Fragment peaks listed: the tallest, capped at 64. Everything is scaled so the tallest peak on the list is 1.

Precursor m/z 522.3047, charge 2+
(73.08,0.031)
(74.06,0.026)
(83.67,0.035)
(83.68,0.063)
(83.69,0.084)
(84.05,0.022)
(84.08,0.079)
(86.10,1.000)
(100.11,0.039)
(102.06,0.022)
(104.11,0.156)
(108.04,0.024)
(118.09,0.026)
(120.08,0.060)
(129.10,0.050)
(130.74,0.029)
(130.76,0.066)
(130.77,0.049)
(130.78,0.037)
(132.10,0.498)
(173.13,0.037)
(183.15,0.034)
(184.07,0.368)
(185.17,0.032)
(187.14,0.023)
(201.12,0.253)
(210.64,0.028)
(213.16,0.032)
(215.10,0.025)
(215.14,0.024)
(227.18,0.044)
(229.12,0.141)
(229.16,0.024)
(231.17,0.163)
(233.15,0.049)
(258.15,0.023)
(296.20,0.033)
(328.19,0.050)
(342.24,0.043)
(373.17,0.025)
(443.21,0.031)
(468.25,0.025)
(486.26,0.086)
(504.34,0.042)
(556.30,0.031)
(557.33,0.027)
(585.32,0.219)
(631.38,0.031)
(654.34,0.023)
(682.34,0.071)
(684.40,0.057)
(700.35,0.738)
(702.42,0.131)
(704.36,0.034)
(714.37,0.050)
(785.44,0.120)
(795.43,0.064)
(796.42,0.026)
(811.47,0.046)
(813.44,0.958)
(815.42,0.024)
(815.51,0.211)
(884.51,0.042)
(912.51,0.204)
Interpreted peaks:
| m/z | ion |
|---|---|
| 132.10 | y1 |
| 231.17 | y2 |
| 258.15 | b2 |
| 373.17 | b3 |
| 486.26 | b4 |
| 585.32 | b5 |
| 700.35 | b6 |
| 813.44 | b7 |
| 912.51 | b8 |
| 213.16 | y2-H2O |
| 468.25 | b4-H2O |
| 682.34 | b6-H2O |
| 795.43 | b7-H2O |
| 557.33 | a5 |
| 785.44 | a7 |
| 884.51 | a8 |
| 201.12 | internal DL-CO |
| 215.10 | internal VD |
| 229.12 | internal DL |
| 328.19 | internal DLV |
| 443.21 | internal DLVD |
| 84.05 | imm. E-H2O |
| 84.08 | imm. K-NH3 |
| 86.10 | imm. L/I |
| 102.06 | imm. E |
ID: KEDLVDLVL
Confidence: very high, 99%
Precursor mass error: +3.7 ppm | Cleavages seen: 7 of 8 | Source protein: E3 ubiquitin-protein ligase RNF34 (RNF34, Q969K3) | Protein's organism: Homo sapiens | Precursor neutral mass: 1042.595 Da | Order not shown by the fragments: K1-E2

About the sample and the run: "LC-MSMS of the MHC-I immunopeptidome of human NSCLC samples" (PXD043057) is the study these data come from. The material is from Homo sapiens. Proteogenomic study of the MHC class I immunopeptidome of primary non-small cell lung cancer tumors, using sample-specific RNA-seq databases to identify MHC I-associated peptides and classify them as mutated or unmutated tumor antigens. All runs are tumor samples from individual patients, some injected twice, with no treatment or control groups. Frozen tumor tissue homogenized in CHAPS lysis buffer; MHC I complexes immunoprecipitated with W6/32 antibody beads, acid-eluted, peptides desalted on C18 stage tips; label-free nanoLC-MS/MS (C18, positive mode) on Q Exactive HF or Orbitrap Exploris 480. The sample: material: lung tumor tissue; clinical group: non-small cell lung carcinoma; extract: MHC class I immunoprecipitation (W6/32), eluted peptides. No protease step here; the peptides were measured undigested.